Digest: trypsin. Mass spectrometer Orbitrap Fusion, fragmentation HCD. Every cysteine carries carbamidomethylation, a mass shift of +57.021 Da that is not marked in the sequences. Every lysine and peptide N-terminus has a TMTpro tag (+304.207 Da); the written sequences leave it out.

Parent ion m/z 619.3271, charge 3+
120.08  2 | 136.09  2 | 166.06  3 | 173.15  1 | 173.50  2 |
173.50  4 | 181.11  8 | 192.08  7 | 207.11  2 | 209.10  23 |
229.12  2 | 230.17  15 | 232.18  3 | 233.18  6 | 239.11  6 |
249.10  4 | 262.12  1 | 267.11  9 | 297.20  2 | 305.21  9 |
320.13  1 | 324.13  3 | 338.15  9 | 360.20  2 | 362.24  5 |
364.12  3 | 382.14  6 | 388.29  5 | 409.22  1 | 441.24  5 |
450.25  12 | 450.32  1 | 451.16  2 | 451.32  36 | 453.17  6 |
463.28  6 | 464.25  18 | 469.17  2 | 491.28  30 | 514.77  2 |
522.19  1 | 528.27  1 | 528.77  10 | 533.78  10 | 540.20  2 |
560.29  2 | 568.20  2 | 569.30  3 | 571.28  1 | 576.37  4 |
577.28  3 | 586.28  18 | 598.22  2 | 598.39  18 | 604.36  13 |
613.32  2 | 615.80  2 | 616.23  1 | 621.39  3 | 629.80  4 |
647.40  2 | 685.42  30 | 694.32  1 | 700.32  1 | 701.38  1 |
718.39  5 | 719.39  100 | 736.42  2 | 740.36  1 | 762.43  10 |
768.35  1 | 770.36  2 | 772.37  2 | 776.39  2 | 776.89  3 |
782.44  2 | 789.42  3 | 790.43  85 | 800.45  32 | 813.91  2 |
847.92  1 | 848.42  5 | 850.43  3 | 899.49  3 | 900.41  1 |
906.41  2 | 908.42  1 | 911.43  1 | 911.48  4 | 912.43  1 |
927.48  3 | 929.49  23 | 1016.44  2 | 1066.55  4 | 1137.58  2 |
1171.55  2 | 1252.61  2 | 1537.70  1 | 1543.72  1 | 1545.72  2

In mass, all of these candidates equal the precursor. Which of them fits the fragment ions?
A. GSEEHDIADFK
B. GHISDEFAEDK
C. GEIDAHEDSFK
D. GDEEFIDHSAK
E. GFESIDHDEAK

GEIDAHEDSFK, candidate C.

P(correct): 99%
Fragment annotation: b4 = 719.39, b5 = 790.43, y1 = 451.32, y4 = 800.45, b2 = 491.28, y3 = 685.42, y5 = 929.49, int. AH = 209.10, b6(2+) = 464.25, y2 = 598.39, b8(2+) = 586.28, b3 = 604.36, b7(2+) = 528.77, y6(2+) = 533.78, a5 = 762.43, cleaved tag = 305.21, int. HE = 267.11, int. AHE = 338.15, int. AH-CO = 181.11, int. HED = 382.14, int. HE-CO = 239.11, int. DAHE = 453.17, a2 = 463.28, b1 = 362.24, y5-H2O = 911.48, a3 = 576.37, y6 = 1066.55, int. HE-H2O = 249.10, b9(2+) = 629.80, a6 = 899.49, b8-H2O(2+) = 577.28, int. HED-H2O = 364.12, y7(2+) = 569.30, b6 = 927.48, int. DAH = 324.13, int. ID = 229.12, y4-H2O = 782.44, b8 = 1171.55, y7-H2O(2+) = 560.29, int. HEDS = 469.17, Imm-F = 120.08, y8 = 1252.61, precursor-H2O(3+) = 613.32, y7 = 1137.58, int. AHE-H2O = 320.13, b10-H2O(2+) = 694.32, b4-H2O = 701.38